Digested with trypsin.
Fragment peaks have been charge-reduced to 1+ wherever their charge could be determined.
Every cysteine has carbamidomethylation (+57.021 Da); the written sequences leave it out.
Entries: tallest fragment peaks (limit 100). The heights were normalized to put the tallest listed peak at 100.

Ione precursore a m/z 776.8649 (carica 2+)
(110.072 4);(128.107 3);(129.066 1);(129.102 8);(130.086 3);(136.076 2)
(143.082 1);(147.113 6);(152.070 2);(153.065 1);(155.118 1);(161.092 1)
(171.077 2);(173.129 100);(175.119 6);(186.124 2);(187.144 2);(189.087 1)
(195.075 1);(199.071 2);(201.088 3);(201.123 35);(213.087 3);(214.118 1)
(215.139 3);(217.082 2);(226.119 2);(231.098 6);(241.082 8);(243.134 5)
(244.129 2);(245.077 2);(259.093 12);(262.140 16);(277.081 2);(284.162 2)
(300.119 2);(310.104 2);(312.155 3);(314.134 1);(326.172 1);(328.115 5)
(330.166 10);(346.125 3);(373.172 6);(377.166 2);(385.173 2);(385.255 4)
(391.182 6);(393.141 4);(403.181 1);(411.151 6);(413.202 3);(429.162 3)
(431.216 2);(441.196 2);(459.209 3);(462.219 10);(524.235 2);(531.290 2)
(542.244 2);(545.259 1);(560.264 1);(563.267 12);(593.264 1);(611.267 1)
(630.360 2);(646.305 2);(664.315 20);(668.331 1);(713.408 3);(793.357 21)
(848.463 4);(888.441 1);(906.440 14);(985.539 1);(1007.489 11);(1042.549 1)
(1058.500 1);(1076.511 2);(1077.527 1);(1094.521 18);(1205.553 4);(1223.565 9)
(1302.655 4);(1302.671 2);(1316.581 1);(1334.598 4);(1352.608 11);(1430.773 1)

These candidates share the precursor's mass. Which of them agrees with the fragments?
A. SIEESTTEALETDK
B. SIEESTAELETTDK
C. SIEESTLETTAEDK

The answer is C. Matched fragment ions of the b and y series: 10 for A, 10 for B and 15 for C.

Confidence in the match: confident, 99%
Peaks accounted for: y1-H2O (129.102), y1-NH3 (130.086), y1 (147.113), internal-ST-CO (161.092), internal-ST-H2O (171.077), a2 (173.129), internal-TL-CO (187.144), internal-ST (189.087), internal-ES-H2O (199.071), internal-AE (201.088), b2 (201.123), internal-ET-H2O (213.087), internal-TL (215.139), internal-ES (217.082), internal-ET (231.098), internal-EE-H2O (241.082), internal-IE (243.134), y2-H2O (244.129), internal-ED (245.077), internal-EE (259.093), y2 (262.140), b3-H2O (312.155), internal-EES-H2O (328.115), b3 (330.166), internal-EES (346.125), y3-H2O (373.172), y3 (391.182), internal-ETTA (403.181), a4 (431.216), b4-H2O (441.196), b4 (459.209), y4 (462.219), y5-H2O (545.259), y5 (563.267), y6-H2O (646.305), y6 (664.315), y7 (793.357), y8 (906.440), y9 (1007.489), y10-H2O (1076.511), y10 (1094.521), y11-H2O (1205.553), y11 (1223.565), y12-H2O (1334.598), y12 (1352.608)